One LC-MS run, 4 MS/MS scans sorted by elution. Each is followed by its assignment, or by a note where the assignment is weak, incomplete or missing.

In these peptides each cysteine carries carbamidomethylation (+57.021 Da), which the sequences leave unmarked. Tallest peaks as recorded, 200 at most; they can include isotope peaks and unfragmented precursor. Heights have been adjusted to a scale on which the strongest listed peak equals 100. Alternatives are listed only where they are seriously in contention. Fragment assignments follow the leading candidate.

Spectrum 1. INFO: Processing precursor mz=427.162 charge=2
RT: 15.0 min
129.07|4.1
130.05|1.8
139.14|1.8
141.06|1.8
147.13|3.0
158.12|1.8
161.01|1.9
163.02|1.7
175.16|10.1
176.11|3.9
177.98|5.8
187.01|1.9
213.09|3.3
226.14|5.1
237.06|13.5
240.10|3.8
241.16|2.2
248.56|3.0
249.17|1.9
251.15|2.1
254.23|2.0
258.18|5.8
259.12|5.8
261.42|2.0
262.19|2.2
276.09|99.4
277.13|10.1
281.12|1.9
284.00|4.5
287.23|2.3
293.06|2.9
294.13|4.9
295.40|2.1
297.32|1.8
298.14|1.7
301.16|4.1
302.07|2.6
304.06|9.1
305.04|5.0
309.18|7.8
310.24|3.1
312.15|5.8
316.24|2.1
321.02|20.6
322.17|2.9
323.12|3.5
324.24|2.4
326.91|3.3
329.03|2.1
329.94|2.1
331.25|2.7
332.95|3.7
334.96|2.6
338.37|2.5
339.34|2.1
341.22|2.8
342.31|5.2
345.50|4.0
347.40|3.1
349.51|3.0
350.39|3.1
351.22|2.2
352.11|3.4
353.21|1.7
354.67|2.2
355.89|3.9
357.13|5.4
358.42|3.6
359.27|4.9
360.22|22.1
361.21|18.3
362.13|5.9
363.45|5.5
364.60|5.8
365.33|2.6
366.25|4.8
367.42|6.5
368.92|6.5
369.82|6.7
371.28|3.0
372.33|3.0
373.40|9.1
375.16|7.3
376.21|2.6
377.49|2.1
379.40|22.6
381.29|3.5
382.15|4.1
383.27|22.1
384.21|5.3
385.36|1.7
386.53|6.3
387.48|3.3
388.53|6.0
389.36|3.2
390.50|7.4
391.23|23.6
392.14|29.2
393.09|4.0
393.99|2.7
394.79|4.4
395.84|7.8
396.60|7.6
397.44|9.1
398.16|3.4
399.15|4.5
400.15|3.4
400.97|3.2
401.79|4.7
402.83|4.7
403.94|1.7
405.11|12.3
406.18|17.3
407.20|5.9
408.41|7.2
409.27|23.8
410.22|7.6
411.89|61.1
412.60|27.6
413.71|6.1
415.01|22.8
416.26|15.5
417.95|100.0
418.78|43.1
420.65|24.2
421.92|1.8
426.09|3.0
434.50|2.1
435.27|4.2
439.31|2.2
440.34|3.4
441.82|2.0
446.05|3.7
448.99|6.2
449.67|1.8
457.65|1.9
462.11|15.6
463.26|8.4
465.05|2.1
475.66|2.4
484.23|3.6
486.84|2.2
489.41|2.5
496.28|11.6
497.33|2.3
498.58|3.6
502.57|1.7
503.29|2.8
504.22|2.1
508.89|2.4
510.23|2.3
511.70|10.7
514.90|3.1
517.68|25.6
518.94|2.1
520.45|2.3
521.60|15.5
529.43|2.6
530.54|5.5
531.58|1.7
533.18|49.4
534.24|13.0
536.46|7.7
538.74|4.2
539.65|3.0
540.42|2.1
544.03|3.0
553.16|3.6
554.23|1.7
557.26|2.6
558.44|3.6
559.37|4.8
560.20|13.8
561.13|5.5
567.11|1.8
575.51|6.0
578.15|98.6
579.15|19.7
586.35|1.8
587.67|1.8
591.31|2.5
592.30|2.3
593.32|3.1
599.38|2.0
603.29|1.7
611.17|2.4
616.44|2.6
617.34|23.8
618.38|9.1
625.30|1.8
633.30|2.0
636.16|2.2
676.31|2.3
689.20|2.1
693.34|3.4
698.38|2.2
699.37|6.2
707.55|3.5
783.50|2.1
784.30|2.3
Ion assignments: no ion series assigned
Rank 1: unidentified
Measured neutral mass: 852.309 Da

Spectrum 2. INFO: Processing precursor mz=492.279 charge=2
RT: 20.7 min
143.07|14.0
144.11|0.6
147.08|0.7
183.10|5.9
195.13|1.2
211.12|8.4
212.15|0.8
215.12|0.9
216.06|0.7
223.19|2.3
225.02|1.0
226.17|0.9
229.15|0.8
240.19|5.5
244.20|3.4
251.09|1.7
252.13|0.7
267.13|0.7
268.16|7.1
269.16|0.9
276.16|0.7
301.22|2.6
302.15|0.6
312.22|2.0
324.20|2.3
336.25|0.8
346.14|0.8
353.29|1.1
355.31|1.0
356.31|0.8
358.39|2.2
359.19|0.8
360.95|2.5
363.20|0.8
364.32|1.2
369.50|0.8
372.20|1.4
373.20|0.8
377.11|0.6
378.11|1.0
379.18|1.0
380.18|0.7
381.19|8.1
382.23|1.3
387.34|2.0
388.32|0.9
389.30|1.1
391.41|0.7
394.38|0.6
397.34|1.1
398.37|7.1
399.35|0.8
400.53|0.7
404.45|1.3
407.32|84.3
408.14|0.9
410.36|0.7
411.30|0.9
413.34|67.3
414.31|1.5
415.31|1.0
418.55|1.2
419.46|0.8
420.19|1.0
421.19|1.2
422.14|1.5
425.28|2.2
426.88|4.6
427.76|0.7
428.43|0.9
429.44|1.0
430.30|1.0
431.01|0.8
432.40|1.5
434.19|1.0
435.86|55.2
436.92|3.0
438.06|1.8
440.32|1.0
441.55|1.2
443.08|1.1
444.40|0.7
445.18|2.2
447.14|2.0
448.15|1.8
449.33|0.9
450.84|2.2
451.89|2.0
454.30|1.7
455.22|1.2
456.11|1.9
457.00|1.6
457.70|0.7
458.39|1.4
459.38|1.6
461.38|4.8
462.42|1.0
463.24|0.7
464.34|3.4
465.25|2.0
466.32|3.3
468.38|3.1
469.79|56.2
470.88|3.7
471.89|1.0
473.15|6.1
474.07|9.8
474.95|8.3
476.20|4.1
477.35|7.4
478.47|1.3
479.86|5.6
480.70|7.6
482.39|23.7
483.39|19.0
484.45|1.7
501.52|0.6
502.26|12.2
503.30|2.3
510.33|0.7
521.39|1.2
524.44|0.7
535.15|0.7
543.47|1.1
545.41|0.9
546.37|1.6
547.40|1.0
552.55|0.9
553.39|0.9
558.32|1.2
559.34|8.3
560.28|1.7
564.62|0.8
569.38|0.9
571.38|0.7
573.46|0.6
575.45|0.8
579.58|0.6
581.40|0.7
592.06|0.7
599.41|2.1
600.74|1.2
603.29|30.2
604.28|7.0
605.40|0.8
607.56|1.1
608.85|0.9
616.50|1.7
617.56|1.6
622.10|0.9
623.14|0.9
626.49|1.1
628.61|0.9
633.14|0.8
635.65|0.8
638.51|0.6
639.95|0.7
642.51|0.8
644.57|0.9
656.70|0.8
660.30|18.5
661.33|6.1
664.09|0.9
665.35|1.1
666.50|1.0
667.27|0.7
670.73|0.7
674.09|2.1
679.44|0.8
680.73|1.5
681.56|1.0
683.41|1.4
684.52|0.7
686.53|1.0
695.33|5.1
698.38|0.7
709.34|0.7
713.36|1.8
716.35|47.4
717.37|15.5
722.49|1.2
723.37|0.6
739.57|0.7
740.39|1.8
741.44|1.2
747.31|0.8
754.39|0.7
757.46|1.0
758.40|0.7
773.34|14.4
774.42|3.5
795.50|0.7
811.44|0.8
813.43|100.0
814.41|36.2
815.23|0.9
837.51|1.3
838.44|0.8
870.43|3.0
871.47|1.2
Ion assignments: no ion series assigned
Rank 1: no confident match
Measured neutral mass: 982.543 Da

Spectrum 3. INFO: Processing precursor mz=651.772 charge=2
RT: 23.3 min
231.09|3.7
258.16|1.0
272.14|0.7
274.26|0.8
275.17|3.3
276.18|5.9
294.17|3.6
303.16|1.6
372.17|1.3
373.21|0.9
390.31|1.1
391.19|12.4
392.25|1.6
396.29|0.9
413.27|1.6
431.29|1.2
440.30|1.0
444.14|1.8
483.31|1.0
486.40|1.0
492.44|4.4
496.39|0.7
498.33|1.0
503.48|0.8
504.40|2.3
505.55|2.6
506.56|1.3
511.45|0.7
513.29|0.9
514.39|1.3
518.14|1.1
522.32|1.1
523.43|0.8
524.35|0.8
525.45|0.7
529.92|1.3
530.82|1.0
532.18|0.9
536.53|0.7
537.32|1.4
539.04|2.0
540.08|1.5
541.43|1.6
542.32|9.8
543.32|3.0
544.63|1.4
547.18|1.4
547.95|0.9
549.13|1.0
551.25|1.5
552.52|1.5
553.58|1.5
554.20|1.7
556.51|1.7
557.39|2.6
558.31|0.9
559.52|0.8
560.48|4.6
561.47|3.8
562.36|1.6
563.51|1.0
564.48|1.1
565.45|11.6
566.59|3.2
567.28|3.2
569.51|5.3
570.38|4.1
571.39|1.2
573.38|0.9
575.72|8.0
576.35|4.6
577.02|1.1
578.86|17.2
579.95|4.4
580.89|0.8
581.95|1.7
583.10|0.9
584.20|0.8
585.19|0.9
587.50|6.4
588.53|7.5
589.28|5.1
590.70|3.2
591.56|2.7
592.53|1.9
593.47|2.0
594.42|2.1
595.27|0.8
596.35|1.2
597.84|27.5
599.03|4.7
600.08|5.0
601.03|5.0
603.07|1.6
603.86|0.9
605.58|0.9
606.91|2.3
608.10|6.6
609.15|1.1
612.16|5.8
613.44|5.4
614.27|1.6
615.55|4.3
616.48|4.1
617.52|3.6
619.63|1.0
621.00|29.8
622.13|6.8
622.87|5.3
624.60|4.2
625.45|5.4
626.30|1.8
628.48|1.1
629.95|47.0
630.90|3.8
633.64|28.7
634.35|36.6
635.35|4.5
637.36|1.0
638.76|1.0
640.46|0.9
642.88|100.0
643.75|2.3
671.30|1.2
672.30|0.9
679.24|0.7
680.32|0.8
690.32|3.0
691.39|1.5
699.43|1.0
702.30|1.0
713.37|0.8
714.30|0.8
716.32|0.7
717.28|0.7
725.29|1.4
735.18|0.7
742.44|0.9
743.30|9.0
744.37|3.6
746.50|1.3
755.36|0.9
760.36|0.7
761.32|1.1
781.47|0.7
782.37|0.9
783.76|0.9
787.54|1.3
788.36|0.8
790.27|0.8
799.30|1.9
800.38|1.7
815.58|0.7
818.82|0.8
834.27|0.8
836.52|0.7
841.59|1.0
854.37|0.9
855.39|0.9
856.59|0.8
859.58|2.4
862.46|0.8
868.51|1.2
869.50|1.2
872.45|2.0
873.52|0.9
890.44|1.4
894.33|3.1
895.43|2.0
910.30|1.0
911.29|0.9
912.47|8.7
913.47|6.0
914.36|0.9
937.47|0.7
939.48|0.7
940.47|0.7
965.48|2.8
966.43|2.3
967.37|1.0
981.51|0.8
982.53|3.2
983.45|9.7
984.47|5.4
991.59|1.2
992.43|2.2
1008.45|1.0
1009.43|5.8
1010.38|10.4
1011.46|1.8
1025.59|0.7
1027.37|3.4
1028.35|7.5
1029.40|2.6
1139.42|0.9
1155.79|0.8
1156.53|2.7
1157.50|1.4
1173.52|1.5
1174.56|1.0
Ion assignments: y(2)+ = 294.17 | b(3)+ = 391.19 | b(3)+ 13C = 392.25 | b(4)+ = 504.40 | y(4)+ = 613.44 | y(4)+ 13C = 614.27 | precursor-H2O++ = 642.88 | b(6)+ = 690.32 | b(6)+ 13C = 691.39 | b(7)+ = 872.45 | b(7)+ 13C = 873.52 | y(7)-H2O+ = 894.33 | y(7)-H2O+ 13C = 895.43 | y(7)+ = 912.47 | y(7)+ 13C = 913.47 | b(8)-NH3+ = 992.43 | y(8)-NH3+ = 1010.38 | y(8)-NH3+ 13C = 1011.46 | y(8)+ = 1027.37 | b(9)+ = 1156.53 | b(9)+ 13C = 1157.50
Rank 1: FKDLGEEHFK with an iron(III) ion in place of three protons (+52.911 Da) (unlocalised), 90%
Protein: Albumin (ALB, P02769); Protein positions: 35-44; Measured neutral mass: 1301.529 Da

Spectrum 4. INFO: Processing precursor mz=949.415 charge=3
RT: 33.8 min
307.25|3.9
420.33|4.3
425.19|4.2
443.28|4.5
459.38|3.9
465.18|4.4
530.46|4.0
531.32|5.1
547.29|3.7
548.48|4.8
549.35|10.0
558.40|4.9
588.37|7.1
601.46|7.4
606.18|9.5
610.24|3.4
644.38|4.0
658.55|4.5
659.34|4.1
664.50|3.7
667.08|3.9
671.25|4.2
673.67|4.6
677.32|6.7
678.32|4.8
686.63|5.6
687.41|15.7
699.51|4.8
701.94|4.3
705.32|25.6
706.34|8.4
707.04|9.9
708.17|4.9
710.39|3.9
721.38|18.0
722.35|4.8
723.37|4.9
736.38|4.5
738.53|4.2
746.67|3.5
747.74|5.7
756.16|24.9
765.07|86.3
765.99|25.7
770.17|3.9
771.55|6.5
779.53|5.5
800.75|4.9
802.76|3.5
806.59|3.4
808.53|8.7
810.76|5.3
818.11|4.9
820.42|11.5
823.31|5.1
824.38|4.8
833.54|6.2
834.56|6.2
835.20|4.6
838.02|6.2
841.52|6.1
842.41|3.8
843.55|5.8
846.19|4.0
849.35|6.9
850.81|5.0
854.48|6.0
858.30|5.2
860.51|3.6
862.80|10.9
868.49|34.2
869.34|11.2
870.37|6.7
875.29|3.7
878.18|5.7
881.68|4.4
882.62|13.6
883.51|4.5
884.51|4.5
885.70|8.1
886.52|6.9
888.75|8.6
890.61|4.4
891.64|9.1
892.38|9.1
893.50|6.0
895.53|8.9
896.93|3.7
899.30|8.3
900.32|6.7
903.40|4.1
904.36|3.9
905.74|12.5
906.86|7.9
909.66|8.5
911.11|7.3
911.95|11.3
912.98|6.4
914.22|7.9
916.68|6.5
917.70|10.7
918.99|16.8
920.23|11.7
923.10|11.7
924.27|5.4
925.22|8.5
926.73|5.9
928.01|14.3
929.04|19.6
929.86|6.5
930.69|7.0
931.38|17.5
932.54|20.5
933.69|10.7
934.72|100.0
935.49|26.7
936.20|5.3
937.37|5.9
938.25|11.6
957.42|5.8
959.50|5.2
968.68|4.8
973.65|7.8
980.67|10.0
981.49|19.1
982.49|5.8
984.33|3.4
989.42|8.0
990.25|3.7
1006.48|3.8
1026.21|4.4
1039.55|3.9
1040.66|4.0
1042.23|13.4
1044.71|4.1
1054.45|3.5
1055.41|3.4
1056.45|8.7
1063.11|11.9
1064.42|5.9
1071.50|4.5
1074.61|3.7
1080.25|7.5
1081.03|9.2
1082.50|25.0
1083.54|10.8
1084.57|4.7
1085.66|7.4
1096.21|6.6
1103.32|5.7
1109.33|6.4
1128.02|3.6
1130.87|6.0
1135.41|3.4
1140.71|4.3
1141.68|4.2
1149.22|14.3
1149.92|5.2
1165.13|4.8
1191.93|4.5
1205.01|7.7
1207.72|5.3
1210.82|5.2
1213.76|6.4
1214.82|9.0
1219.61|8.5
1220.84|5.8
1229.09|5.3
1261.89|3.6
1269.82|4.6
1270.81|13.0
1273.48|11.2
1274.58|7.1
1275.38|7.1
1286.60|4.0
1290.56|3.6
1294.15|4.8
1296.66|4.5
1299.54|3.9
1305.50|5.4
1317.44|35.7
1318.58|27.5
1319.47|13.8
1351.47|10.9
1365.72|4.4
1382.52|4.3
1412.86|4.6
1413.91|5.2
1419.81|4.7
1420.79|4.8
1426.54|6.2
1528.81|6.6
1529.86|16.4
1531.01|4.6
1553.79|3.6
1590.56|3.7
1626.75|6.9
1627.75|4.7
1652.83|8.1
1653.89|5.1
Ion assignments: y(2)+ = 307.25 | y(3)+ = 420.33 | y(4)-H2O+ = 531.32 | b(5)+ = 547.29 | y(4)+ = 549.35 | y(6)+ = 721.38 | y(6)+ 13C = 722.35 | y(13)++ = 765.07 | y(7)+ = 868.49 | y(7)+ 13C = 869.34 | y(8)+ = 981.49 | y(8)+ 13C = 982.49 | y(9)+ = 1082.50 | y(9)+ 13C = 1083.54 | y(10)+ = 1219.61 | b(23)++ = 1270.81 | b(12)+ = 1317.44 | b(12)+ 13C = 1318.58 | y(13)+ = 1529.86 | y(13)+ 13C = 1531.01
Rank 1: TCVADESHAGCEKS[Dehydrated]LHTLFGDELCK, 70%; or TCVADESHAGCEKSLHT[Dehydrated]LFGDELCK, 10%; or TCVADESHAGCE[Dehydrated]KSLHTLFGDELCK, 5%
Positional isomers that this scan does not fully resolve.
Protein: Albumin (ALB, P02769); Protein positions: 76-100; Measured neutral mass: 2845.223 Da

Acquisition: The sample was prepared from Mycobacterium tuberculosis variant bovis BCG. Vesicle proteins (10 µg) separated by 12% SDS-PAGE, Coomassie stained, 4 gel pieces per lane excised, reduced, alkylated, trypsin in-gel digested; nanoLC-MS/MS on Orbitrap Velos Pro with Advance UHPLC. Recorded for this sample: strain: BCG; material: membrane vesicles; extract: SDS-PAGE in-gel tryptic digest. Proteolysis was carried out with trypsin. Measurements were performed with LTQ Orbitrap Velos Pro as the instrument. Fragment m/z values are accurate only to about 0.5.